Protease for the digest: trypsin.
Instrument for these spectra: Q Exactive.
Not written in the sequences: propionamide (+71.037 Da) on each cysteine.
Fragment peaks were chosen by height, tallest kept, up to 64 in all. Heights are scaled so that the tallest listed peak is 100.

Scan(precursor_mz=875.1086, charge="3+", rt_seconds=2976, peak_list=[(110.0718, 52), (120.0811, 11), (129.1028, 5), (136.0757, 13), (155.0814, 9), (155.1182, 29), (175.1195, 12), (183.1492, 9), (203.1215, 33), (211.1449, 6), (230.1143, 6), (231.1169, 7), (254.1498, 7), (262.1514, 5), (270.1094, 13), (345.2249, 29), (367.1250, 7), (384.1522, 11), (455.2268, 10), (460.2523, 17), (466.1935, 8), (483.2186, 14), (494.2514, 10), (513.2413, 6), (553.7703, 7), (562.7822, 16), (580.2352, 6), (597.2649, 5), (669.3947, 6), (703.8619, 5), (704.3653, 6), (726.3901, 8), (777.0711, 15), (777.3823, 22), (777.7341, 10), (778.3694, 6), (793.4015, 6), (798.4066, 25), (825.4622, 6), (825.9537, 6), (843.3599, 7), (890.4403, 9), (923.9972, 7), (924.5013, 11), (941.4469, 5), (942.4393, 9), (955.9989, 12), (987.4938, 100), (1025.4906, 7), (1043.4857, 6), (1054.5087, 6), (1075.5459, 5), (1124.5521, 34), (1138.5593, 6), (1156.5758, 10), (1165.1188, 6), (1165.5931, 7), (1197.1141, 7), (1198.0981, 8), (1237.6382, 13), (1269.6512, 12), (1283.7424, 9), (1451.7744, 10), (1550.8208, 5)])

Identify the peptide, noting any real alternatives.
VMPGDNVNM[Oxidation]VVTLIHPIAMDDGLR, 98%

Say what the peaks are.
m/z 175.12: y1 +R
m/z 345.22: y3 +GL
m/z 460.25: y4 +D
m/z 890.44: y8
m/z 987.49: y9 +P
m/z 494.25: y9^2
m/z 1124.55: y10 +H
m/z 562.78: y10^2
m/z 1237.64: y11 +I
m/z 1451.77: y13 +TL
m/z 726.39: y13^2
m/z 825.46: y15^2 +VV
m/z 956.00: y17^2 +NM[Oxidation]
m/z 1197.11: y22^2
m/z 798.41: y22^3
m/z 231.12: b2 +VM
m/z 553.77: y10-18^2
m/z 924.00: y17-64^2
m/z 203.12: a2
m/z 155.08: int(PG)
m/z 183.15: int(PI-28)
m/z 211.14: int(PI)
m/z 270.11: int(PGD)
m/z 384.15: int(PGDN)
m/z 483.22: int(PGDNV)
m/z 597.26: int(PGDNVN)
m/z 110.07: imm. H
m/z 924.50: y17-64^2 M+1